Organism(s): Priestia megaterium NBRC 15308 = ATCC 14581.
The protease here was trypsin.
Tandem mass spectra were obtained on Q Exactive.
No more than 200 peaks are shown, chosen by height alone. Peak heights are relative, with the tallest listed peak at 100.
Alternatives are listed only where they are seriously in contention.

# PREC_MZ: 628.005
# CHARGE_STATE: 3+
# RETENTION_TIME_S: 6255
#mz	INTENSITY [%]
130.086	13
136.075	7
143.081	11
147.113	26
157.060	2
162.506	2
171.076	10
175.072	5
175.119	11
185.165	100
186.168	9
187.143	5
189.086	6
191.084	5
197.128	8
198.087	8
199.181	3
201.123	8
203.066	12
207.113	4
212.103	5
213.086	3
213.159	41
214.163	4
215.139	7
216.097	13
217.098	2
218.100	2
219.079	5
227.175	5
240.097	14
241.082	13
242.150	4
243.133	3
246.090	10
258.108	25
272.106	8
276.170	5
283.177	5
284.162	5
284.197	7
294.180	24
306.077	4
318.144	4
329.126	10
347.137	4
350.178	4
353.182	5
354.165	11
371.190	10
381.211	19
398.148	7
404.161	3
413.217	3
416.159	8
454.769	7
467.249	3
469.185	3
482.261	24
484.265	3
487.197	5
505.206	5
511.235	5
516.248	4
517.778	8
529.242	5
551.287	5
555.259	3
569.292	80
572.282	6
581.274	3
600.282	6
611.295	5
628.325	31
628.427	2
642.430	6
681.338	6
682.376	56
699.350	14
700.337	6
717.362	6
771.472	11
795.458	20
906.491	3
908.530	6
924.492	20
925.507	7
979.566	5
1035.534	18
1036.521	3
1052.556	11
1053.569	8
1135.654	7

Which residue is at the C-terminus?
The residue is lysine (K).

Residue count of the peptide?
Number of residues: 17.

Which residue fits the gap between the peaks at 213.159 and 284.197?
Between the peaks lies a gap of 71.038, matching alanine (A), for which the residue mass is 71.037.

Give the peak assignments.
y1 +K 147.11
y2 +F 294.18
y3 +S 381.21
y4 +T 482.26
y5 +S 569.29
y6 +L 682.38
y7 +I 795.46
y8 +E 924.49
y9 +Q 1052.56
b2 +LV 213.16
b3 +A 284.20
b7 717.36
y1-NH3 130.09
y2-H2O 276.17
y5-H2O 551.29
y8-H2O 906.49
y9-NH3 1035.53
y9-H2O++ 517.78
b5-H2O 484.27
b7-H2O 699.35
b7-NH3 700.34
a2 185.17
internal-ST-H2O 171.08
internal-TI-CO 187.14
internal-ST 189.09
internal-SM-CO 191.08
internal-TI-H2O 197.13
internal-NT-H2O 198.09
internal-IL-CO 199.18
internal-LS 201.12
internal-TI 215.14
internal-NT 216.10
internal-SM 219.08
internal-IL 227.18
internal-QE-H2O 240.10
internal-IQ 242.15
internal-EI 243.13
internal-MN 246.09
internal-QE 258.11
internal-MNT-H2O 329.13
internal-MNT 347.14
internal-IQE-H2O 353.18
internal-IQE 371.19
internal-ASMN 404.16
a2 isotope 186.17
b2 isotope 214.16
internal-NT isotope 217.10

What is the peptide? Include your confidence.
LVASMNTIQEILSTSFK - confident
Another precursor seems to contribute: SDCLSMLGVAHEVAAILR/3 at m/z 628.99, with y1 175.12, b2 203.07, b3 306.08, y6 642.43, y7 771.47, y8 908.53, y9 979.57, y11 1135.65